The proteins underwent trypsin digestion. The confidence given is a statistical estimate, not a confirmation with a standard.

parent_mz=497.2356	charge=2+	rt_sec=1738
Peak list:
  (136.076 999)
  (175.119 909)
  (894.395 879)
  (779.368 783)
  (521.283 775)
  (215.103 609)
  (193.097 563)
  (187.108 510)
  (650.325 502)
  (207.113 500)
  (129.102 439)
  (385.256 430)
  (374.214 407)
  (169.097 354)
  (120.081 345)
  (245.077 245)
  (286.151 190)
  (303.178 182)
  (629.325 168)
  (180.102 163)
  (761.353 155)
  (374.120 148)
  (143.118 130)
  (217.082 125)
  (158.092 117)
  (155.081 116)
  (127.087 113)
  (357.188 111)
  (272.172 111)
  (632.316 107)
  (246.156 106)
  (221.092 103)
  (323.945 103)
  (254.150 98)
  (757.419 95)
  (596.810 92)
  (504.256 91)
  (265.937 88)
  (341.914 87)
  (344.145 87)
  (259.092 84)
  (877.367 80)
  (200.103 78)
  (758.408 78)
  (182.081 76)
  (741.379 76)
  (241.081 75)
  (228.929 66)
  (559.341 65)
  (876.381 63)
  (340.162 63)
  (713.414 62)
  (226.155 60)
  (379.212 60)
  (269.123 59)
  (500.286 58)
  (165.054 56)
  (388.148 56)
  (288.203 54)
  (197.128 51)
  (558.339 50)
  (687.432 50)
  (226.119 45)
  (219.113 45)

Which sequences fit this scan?
VDEEFAQR, probability 99%

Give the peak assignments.
  175.119 y1
  894.395 y7
  779.368 y6
  521.283 y4
  215.103 b2
  187.108 a2
  650.325 y5
  374.214 y3
  120.081 imm(F)
  245.077 int(DE)
  286.151 y2-NH3
  303.178 y2
  761.353 y6-H2O
  374.120 int(DEE)
  217.082 int(DE-CO)
  158.092 y1-NH3
  357.188 y3-NH3
  632.316 y5-H2O
  504.256 y4-NH3
  344.145 b3
  259.092 int(EE)
  877.367 y7-NH3
  200.103 int(AQ)
  241.081 int(EE-H2O)
  876.381 y7-H2O
  219.113 int(FA)

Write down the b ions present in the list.
b2 and b3.

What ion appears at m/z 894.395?
For m/z 894.395, the assignment is y7: the last 7 residues (DEEFAQR), charge 1+.

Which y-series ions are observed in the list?
y1, y2, y3, y4, y5, y6 and y7.

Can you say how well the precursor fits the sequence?
The computed m/z is 497.2354; the error is therefore +0.3 ppm.